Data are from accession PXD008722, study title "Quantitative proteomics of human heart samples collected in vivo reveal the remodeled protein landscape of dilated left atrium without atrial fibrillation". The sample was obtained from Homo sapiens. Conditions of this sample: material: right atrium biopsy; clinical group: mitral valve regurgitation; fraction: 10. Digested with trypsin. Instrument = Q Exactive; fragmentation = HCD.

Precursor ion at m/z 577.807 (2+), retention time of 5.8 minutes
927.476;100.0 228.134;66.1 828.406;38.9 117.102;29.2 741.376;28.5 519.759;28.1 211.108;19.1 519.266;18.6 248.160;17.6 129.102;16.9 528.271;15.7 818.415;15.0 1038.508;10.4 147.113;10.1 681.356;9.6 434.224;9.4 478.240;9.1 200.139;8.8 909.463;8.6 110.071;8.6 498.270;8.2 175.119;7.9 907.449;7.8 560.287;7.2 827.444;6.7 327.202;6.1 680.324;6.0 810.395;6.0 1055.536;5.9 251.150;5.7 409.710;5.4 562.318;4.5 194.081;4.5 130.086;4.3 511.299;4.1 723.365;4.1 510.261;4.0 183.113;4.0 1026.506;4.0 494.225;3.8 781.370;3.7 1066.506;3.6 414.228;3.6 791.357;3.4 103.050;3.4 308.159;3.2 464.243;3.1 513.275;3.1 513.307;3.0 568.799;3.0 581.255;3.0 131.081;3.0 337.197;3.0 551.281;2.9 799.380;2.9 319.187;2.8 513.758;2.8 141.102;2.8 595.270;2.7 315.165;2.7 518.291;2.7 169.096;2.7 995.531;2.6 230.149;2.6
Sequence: KAHHYTIER - fairly confident
Mods: none
Explained intensity: 13%
Bond coverage: 6 of 8
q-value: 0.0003
Protein: Tyrosine-protein kinase SYK (SYK, P43405)
Protein positions: 60-68
Organism: Homo sapiens
Observed mass: 1153.599 Da
Ions assigned: 818.415 -> y_6, 681.356 -> y_5, 478.240 -> y_7++, 200.139 -> b_2, 110.071 -> imm H, 175.119 -> y_1, 409.710 -> y_6++, 183.113 -> b_2-NH3, 1026.506 -> y_8, 568.799 -> p-H2O++, 337.197 -> b_3, 319.187 -> b_3-H2O, 513.758 -> y_8++, 518.291 -> y_4